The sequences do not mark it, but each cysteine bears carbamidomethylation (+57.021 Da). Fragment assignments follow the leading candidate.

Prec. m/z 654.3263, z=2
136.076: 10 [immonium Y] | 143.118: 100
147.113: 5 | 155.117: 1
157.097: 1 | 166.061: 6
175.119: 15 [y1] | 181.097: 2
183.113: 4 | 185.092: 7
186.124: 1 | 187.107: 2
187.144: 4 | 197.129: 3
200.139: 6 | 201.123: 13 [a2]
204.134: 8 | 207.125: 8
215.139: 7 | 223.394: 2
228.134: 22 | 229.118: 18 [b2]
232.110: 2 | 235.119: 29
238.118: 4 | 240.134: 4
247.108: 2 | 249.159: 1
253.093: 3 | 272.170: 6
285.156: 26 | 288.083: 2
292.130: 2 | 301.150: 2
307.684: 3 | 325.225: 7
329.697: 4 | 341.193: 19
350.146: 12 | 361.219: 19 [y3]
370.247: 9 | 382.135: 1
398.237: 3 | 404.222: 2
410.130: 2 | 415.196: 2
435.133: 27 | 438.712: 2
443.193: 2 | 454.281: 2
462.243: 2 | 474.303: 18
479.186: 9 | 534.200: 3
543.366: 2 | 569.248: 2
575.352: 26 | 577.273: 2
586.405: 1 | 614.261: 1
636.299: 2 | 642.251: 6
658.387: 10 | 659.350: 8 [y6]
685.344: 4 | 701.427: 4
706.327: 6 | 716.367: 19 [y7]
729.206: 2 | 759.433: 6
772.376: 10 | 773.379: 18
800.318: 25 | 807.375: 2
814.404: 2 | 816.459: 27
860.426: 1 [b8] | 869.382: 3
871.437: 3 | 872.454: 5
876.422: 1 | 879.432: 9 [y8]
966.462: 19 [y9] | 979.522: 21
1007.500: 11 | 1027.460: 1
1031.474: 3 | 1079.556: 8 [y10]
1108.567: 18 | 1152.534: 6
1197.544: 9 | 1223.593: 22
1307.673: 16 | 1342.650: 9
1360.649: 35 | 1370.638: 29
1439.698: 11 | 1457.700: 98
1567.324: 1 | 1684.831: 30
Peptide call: VEISYGPNSVSR
Confidence: 0.90
PTMs: none | Chemical formula: C56H90N16O20 | Calculated monoisotopic mass: 1306.6517 Da | Order not shown by the fragments: V1-E2, P7-N8, V10-S11

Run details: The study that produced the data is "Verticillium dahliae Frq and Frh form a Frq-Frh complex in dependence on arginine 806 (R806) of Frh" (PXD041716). Sample: Verticillium dahliae JR2. The sample: strain: JR2; material: mycelium; medium: simulated xylem medium; time: 2 days; extract: GFP pull-down eluate. The protease here was trypsin. The data come from Q Exactive HF. Fragment m/z values are singly charged equivalents where a charge could be assigned, and as recorded otherwise.